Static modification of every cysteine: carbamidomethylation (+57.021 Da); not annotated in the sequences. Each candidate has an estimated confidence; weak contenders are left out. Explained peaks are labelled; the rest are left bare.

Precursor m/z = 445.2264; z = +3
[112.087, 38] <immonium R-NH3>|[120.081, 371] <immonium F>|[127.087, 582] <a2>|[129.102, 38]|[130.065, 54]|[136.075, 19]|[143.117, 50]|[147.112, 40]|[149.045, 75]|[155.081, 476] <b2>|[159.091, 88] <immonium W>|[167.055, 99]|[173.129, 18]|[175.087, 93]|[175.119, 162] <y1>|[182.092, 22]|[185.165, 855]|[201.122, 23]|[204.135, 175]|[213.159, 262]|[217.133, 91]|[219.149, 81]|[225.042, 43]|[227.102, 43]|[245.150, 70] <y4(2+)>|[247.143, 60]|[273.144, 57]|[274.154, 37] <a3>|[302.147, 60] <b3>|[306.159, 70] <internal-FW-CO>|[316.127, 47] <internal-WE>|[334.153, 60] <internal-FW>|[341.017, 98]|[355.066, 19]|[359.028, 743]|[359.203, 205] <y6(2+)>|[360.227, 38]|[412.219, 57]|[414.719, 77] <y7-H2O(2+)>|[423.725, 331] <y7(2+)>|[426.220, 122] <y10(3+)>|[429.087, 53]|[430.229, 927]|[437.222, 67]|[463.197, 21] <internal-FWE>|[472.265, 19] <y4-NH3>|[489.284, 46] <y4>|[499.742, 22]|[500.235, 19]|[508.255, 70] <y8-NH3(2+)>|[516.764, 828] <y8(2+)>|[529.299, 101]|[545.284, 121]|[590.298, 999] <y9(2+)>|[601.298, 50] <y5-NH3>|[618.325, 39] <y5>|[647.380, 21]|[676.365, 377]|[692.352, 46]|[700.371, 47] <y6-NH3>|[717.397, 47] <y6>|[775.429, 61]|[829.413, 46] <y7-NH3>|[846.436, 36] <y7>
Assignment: GPFWEVETGRR
Estimated probability: 99%
Modifications: none | Calculated mass: 1332.6575 Da | Precursor error: -0.1 ppm | Backbone bonds with an ion: 8 of 10 | Precursor neutral mass: 1332.657 Da | Residues the ladder does not order: T8-R10

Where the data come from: For digestion, trypsin was used. Measured on Q Exactive HF.